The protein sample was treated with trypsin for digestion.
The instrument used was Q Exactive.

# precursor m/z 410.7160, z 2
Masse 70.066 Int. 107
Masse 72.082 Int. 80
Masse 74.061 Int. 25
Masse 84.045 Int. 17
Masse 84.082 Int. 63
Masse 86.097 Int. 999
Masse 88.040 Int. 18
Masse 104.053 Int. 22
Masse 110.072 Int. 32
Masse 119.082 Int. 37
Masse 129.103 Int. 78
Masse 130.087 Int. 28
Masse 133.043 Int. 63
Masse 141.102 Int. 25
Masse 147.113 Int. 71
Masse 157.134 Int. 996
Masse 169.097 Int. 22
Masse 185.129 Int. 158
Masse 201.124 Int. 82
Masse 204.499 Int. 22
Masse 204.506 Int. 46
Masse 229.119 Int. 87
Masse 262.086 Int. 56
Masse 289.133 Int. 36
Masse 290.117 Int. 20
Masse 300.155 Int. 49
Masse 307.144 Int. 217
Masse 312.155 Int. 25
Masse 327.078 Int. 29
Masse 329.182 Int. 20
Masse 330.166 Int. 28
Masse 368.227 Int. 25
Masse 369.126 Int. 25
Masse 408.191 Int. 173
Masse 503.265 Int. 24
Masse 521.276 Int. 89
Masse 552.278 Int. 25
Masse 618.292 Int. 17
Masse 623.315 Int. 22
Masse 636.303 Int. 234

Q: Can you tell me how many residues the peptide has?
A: Residues: 7.

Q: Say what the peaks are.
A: 74.061 = imm(T); 84.082 = imm(K-NH3); 86.097 = imm(L/I); 88.040 = imm(D); 129.103 = y1-H2O; 130.087 = y1-NH3; 133.043 = imm(C(cam)); 147.113 = y1; 157.134 = a2; 185.129 = b2; 201.124 = LD-CO internal; 229.119 = LD internal; 262.086 = TC(cam) internal; 289.133 = y2-H2O; 290.117 = y2-NH3; 300.155 = b3; 307.144 = y2; 312.155 = DLT-H2O internal; 330.166 = DLT internal; 408.191 = y3; 503.265 = y4-H2O; 521.276 = y4; 618.292 = y5-H2O; 636.303 = y5

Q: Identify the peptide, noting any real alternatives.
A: ALDLTC(cam)K, 99%